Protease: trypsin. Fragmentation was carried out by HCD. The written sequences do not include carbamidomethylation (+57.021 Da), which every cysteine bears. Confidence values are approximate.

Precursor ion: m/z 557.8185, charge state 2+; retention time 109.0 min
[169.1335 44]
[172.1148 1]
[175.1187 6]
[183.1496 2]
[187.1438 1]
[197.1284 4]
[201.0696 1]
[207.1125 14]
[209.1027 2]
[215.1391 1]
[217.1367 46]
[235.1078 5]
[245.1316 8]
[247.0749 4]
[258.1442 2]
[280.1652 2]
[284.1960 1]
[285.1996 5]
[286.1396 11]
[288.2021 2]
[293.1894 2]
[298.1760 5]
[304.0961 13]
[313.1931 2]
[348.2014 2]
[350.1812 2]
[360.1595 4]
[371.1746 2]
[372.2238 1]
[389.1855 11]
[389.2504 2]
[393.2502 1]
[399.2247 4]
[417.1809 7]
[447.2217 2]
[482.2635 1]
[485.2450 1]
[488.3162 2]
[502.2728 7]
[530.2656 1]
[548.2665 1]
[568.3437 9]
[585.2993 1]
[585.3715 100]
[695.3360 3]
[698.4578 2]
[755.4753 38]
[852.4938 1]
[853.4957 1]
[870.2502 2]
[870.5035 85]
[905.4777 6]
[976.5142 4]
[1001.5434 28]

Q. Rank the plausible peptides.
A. IMDGLPVTIR, firm

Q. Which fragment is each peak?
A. y1 = 175.1187, y2 = 288.2021, y3 = 389.2504, y4 = 488.3162, y5 = 585.3715, y5++ = 293.1894, y6 = 698.4578, y7 = 755.4753, y8 = 870.5035, y9 = 1001.5434, b2 = 245.1316, b3 = 360.1595, b4 = 417.1809, b5 = 530.2656, y3-NH3 = 372.2238, y5-NH3 = 568.3437, y8-H2O = 852.4938, a2 = 217.1367, a4 = 389.1855, a5 = 502.2728, internal PV-CO = 169.1335, internal TI-CO = 187.1438, internal PV = 197.1284, internal TI = 215.1391, internal MD = 247.0749, internal PVT-H2O = 280.1652, internal DGL = 286.1396, internal PVT = 298.1760, internal MDG = 304.0961, y8-H2O isotope = 853.4957
Likely also present: SFIPLHAPIFTGNEK [z=3] - b2 = 235.1078, y4 = 447.2217, y5 = 548.2665, y6 = 695.3360, y8 = 905.4777, y9 = 976.5142